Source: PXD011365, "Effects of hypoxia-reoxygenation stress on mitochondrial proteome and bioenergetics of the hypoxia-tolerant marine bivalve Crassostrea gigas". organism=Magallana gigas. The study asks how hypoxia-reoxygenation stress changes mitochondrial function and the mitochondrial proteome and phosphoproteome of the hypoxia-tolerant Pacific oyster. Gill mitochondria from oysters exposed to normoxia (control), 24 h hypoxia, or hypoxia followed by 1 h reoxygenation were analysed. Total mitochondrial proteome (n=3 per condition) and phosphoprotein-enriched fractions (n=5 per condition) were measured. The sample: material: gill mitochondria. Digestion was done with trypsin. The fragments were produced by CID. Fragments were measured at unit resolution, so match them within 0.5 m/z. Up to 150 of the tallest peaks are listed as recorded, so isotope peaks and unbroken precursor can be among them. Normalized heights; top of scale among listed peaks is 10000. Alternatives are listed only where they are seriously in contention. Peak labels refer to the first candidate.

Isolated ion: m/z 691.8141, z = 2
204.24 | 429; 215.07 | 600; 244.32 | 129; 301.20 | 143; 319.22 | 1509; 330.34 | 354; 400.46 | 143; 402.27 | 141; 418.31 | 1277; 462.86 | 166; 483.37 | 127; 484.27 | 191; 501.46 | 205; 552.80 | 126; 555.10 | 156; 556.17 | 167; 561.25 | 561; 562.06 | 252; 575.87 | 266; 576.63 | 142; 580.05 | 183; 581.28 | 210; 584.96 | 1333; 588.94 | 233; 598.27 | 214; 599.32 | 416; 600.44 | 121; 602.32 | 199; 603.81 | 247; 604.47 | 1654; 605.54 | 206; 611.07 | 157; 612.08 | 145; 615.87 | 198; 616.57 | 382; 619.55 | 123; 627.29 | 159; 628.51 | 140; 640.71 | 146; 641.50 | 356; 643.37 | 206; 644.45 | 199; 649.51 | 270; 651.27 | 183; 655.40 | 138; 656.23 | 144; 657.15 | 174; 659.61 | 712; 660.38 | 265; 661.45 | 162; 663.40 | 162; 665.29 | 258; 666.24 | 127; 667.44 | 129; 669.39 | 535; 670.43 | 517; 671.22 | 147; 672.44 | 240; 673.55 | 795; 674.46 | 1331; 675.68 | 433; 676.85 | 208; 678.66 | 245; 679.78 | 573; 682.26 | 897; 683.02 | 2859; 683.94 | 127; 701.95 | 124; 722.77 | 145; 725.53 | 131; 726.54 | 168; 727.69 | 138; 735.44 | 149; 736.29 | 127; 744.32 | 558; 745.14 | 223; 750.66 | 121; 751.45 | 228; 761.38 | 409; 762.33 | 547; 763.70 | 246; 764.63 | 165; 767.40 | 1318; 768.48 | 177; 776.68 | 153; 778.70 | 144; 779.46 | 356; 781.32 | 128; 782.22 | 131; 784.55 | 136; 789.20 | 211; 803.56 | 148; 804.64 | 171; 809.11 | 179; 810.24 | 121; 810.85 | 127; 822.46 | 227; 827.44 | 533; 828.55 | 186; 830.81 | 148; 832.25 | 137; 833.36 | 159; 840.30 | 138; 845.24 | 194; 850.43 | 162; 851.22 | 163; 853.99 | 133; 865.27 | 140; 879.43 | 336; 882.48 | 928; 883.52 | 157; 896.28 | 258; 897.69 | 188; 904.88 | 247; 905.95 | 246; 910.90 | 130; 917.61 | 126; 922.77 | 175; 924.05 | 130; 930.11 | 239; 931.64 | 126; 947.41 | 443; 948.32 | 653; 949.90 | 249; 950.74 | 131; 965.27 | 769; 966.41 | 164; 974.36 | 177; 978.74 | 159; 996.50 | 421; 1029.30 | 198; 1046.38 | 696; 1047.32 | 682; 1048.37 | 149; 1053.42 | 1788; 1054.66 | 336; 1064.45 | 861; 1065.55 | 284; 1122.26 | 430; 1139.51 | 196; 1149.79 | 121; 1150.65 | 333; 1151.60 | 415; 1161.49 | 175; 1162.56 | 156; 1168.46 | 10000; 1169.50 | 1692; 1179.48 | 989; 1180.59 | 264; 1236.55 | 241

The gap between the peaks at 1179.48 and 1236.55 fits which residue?
The difference is 57.07, which corresponds to glycine (G), residue mass 57.02.

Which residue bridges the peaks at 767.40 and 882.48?
Observed difference: 115.08. Matching residue: aspartate (D). Residue mass: 115.03.

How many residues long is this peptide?
Its length is 12 residues.

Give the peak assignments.
204.24 y2 +GK | 319.22 y3 +D | 418.31 y4 +V | 604.47 y5 +W | 767.40 y6 +Y | 882.48 y7 +D | 996.50 y8 +N | 1053.42 y9 +G | 1168.46 y10 +D | 584.96 y10²⁺ | 215.07 b2 +TL | 1064.45 b9 | 1179.48 b10 +D | 1236.55 b11 +G | 598.27 b6-H2O | 761.38 b7-H2O | 762.33 b7-NH3 | 947.41 b8-H2O | 948.32 b8-NH3 | 1046.38 b9-H2O | 683.02 prec-H2O²⁺ | 605.54 y5 13C | 768.48 y6 13C | 883.52 y7 13C | 1065.55 b9 13C | 1169.50 y10 13C | 1180.59 b10 13C

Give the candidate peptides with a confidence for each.
TLDGNDYWVDGK
Estimated probability: 99%

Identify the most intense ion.
The ion y10 gives the peak at m/z 1168.46; it corresponds to the last 10 residues (DGNDYWVDGK), charge 1+.

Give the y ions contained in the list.
y2, y3, y4, y5, y6, y7, y8, y9 and y10.

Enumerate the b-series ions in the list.
b2, b9, b10 and b11.